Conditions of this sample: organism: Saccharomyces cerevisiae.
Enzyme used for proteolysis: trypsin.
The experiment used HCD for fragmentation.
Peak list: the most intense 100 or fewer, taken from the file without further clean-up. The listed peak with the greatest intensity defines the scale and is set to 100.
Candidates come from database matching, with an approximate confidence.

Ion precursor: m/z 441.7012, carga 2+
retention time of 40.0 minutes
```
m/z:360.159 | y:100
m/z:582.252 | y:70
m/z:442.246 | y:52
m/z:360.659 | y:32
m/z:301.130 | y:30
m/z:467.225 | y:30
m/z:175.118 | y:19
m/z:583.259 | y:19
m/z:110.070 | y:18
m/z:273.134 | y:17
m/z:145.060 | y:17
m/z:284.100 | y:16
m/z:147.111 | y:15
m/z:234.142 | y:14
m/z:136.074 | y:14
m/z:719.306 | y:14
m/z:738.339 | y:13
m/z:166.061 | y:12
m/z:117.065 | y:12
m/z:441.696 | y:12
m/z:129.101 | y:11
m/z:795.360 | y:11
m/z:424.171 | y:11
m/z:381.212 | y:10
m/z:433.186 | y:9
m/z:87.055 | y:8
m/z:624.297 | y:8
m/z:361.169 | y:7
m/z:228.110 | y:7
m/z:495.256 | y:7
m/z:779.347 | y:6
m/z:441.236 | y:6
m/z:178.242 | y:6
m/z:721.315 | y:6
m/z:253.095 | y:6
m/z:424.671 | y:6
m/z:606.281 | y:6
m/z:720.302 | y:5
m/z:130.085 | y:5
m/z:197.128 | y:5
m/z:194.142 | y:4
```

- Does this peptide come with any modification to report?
  No modifications to list.

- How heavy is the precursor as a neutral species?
  Computed: 881.388 Da. Method: (m/z − 1.00728) × 2.

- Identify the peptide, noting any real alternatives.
  SGNENFSK
Match probability: 0.99

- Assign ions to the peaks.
  m/z 147.111: y1
m/z 234.142: y2
m/z 381.212: y3
m/z 495.256: y4
m/z 624.297: y5
m/z 738.339: y6
m/z 795.360: y7
m/z 145.060: b2
m/z 129.101: y1-H2O
m/z 130.085: y1-NH3
m/z 606.281: y5-H2O
m/z 721.315: y6-NH3
m/z 117.065: a2
m/z 433.186: parent-NH3 2+
m/z 87.055: immonium N